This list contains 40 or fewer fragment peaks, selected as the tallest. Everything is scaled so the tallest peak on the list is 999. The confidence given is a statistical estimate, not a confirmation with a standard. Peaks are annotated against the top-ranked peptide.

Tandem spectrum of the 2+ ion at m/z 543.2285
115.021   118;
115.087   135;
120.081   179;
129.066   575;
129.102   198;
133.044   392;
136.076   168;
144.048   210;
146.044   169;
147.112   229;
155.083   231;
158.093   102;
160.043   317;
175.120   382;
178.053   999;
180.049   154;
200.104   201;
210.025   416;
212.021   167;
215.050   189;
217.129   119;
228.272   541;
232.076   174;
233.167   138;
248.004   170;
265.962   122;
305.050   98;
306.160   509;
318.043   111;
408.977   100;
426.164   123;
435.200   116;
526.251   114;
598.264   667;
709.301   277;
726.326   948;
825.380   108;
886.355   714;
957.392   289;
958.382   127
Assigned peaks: 175.120 y1 | 306.160 y2 | 435.200 y3 | 598.264 y4 | 726.326 y5 | 886.355 y6 | 957.392 y7 | 129.066 b2 | 200.104 b3 | 158.093 y1-NH3 | 709.301 y5-NH3 | 232.076 AC[Carbamidomethyl] internal | 133.044 imm. C(cam) | 136.076 imm. Y
Rank 1: GAAC[Carbamidomethyl]QYEMR
Confidence in the match: secure, 99%
Next best: none close
Modified residues: carbamidomethylation on C4 | Formula: C43H68N14O15S2 | Theoretical neutral mass: 1084.4430 Da | Intensity explained: 50% | Bond coverage: 7 of 8 | Neutral mass: 1084.442 Da | Order not shown by the fragments: G1-A2

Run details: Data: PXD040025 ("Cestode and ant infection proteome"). The sample originates from Temnothorax nylanderi. Proteins were subjected to digestion with trypsin. Precursors were fragmented using HCD; instrument: Q Exactive HF.